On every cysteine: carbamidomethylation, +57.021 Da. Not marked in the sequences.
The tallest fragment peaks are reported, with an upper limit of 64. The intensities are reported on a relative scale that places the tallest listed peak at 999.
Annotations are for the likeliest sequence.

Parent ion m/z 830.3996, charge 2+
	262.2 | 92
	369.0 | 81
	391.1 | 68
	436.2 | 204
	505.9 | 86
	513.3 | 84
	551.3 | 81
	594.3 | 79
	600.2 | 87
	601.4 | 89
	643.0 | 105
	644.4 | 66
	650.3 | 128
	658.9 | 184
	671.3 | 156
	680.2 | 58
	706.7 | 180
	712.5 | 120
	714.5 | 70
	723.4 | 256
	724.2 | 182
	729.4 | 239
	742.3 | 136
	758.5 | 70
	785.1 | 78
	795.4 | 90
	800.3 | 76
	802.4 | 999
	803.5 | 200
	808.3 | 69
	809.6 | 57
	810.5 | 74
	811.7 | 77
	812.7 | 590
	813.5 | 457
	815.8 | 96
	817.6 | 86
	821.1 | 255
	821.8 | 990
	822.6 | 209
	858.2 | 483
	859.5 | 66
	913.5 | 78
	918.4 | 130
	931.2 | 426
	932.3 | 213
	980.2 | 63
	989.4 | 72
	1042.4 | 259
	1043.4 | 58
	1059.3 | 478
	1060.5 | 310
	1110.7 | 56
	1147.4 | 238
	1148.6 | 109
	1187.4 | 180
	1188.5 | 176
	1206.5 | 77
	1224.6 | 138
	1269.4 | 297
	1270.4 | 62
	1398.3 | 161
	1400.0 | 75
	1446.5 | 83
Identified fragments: 262.2 (y2), 391.1 (y3), 505.9 (y4), 802.4 (y7), 931.2 (y8), 1059.3 (y9), 1187.4 (y10), 594.3 (y10 2+), 658.9 (y11 2+), 723.4 (y12 2+), 729.4 (b6), 858.2 (b7), 1269.4 (b11), 1398.3 (b12), 785.1 (y7-NH3), 1042.4 (y9-NH3), 821.1 (prec-H2O 2+), 803.5 (y7 isotope), 932.3 (y8 isotope), 1043.4 (y9-NH3 isotope), 1270.4 (b11 isotope)
Peptide: TLEEKQEPQADESR
Estimated confidence: 0.99
Modified residues: none
Monoisotopic mass: 1658.7748 Da
Precursor error: +6.0 ppm
Backbone bonds with an ion: 9 of 13
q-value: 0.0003
Protein: Enterotoxin (Amuc_0216, B2UMB0)
Order taken from the database: T1-L2, P8-A10, S13-R14

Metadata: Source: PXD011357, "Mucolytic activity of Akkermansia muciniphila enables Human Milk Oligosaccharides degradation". Derived from Akkermansia muciniphila ATCC BAA-835. The sample: strain: Muc T (ATCC BAA-835); material: cells; genotype: wild type; medium: basal medium with 0.5% purified mucin; time: 15 h. Enzyme used for proteolysis: trypsin. Spectra were acquired by CID fragmentation; the instrument was LTQ Orbitrap. Fragment masses are of low resolution, good to about 0.5 m/z.